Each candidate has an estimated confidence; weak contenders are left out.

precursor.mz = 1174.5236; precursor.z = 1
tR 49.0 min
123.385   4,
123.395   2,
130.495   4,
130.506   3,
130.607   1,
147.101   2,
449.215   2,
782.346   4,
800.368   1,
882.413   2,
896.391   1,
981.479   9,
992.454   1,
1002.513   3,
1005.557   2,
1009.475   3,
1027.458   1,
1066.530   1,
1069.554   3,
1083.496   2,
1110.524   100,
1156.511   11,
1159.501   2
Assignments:
1110.524 → precursor-CH4SO
1156.511 → precursor-H2O
981.479 → a8
782.346 → b6
1009.475 → b8
882.413 → y7
449.215 → b3
896.391 → b7
992.454 → b8-NH3
Shortlist:
  YERGFENIM[+15.9949], 0.90
Formula: C51H75N13O17S
Calculated monoisotopic mass: 1173.5125 Da
Error: +3.3 ppm
Bonds covered: 5 of 8
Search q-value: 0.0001
Taxon: Homo sapiens
Precursor neutral mass: 1173.516 Da
Order not fixed by the main ion series: Y1-E2, G4-E6

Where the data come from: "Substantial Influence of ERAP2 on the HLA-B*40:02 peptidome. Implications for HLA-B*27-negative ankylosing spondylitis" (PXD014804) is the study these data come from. The sample was obtained from Homo sapiens. No protease digestion was performed before the peptides were measured. Instrument = Q Exactive; fragmentation = HCD.